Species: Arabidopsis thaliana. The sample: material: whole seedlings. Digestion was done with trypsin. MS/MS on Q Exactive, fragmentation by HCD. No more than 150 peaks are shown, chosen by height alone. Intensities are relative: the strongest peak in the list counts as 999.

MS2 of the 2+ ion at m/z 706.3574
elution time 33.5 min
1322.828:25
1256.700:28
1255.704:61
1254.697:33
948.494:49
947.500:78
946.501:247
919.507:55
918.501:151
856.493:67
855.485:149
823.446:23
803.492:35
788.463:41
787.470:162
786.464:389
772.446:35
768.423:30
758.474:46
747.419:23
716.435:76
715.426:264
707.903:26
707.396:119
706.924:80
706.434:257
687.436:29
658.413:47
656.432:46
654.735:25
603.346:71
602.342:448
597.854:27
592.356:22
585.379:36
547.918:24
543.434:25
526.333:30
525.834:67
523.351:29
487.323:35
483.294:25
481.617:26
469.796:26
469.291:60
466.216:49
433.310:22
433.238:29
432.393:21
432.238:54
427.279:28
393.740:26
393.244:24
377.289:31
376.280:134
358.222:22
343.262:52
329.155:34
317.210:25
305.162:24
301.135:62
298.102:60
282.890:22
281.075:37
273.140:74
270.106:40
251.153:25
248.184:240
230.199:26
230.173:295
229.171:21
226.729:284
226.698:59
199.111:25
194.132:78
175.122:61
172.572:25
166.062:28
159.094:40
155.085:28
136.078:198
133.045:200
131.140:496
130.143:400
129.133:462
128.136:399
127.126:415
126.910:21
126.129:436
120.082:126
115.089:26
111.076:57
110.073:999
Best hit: [TMT6plex]-GLSDLAC[Carbamidomethyl]HYF 99%
PTMs: a TMT 6/10/11-plex tag on the N-terminus and carbamidomethylation on C7; Molecular formula: C61[13C]4H95N14[15N]O18S; Monoisotopic mass: 1410.6805 Da; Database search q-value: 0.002
Fragment assignments: 329.155 y2, 466.216 y3, 487.323 b3, 602.342 b4, 715.426 b5, 786.464 b6, 946.501 b7, 687.436 a5, 758.474 a6, 918.501 a7, 270.106 int. C[Carbamidomethyl]H-CO, 273.140 int. HY-CO, 298.102 int. C[Carbamidomethyl]H, 301.135 int. HY, 110.073 Imm-H, 120.082 Imm-F, 133.045 Imm-C(cam), 136.078 Imm-Y, 230.173 whole tag, 126.129 reporter, 127.126 reporter, 128.136 reporter, 129.133 reporter, 130.143 reporter, 131.140 reporter, 111.076 Imm-H M+1, 603.346 b4 M+1, 716.435 b5 M+1, 787.470 b6 M+1, 788.463 b6 M+2, 919.507 a7 M+1, 947.500 b7 M+1, 948.494 b7 M+2